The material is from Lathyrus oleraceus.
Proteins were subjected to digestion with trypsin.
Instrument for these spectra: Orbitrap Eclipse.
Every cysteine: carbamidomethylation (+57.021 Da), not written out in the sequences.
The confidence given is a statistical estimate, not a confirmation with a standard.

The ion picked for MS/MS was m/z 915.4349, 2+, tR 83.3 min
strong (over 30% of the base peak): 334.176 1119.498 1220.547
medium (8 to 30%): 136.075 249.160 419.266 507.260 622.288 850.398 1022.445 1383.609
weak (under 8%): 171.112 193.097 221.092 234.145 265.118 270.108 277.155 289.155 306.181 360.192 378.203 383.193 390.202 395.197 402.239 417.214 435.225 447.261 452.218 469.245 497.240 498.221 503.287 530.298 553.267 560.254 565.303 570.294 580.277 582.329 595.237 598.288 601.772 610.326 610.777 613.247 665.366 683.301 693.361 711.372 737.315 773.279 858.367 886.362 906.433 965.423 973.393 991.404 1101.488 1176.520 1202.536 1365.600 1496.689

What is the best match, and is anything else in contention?
IGYLYTPGDLDDCLSK (almost certain)

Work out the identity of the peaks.
* 1119.498 = y10
* 334.176 = b3
* 1220.547 = y11
* 136.075 = Imm-Y
* 1383.609 = y12
* 1022.445 = y9
* 850.398 = y7
* 507.260 = y4
* 622.288 = y5
* 419.266 = a4
* 249.160 = internal YL-CO
* 497.240 = internal GYLY
* 560.254 = y10^2
* 277.155 = internal YL
* 1101.488 = y10-H2O
* 447.261 = b4
* 737.315 = y6
* 693.361 = b6-H2O
* 613.247 = internal PGDLDD
* 498.221 = internal PGDLD
* 1496.689 = y13
* 965.423 = y8
* 1365.600 = y12-H2O
* 1202.536 = y11-H2O
* 582.329 = a5
* 234.145 = y2
* 193.097 = internal GY-CO
* 610.777 = y11^2
* 265.118 = internal YT
* 221.092 = internal GY
* 360.192 = internal LYT-H2O
* 378.203 = internal LYT
* 906.433 = parent-H2O^2
* 683.301 = y12-H2O^2
* 270.108 = internal PGD
* 306.181 = a3
* 601.772 = y11-H2O^2
* 610.326 = b5
* 711.372 = b6
* 171.112 = b2
* 383.193 = internal PGDL